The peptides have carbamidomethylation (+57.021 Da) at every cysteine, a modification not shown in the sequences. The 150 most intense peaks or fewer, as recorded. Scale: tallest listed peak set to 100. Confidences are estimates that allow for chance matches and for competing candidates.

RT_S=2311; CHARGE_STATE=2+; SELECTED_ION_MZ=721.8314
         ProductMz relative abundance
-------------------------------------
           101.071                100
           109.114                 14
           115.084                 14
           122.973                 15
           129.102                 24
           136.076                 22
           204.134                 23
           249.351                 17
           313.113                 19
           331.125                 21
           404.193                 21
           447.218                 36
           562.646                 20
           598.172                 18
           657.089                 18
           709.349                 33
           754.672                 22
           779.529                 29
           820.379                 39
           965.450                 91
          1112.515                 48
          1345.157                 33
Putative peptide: DSQFQQVYDQGK [strong, 90%]
Mods: none; Formula: C62H91N17O23; Theoretical neutral mass: 1441.6474 Da; Mass error: +0.6 ppm; Matched intensity: 70%; Backbone bonds with an ion: 5 of 11; Measured neutral mass: 1441.648 Da
Fragment ions:
101.071	imm Q
965.450	y8
1112.515	y9
820.379	y7-NH3
447.218	y4
709.349	y6
129.102	y1-H2O
204.134	y2
136.076	imm Y
331.125	b3
404.193	QFQ internal
313.113	b3-H2O

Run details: The material is from Paramecium tetraurelia. The digestion used trypsin. Instrument = timsTOF Pro 2.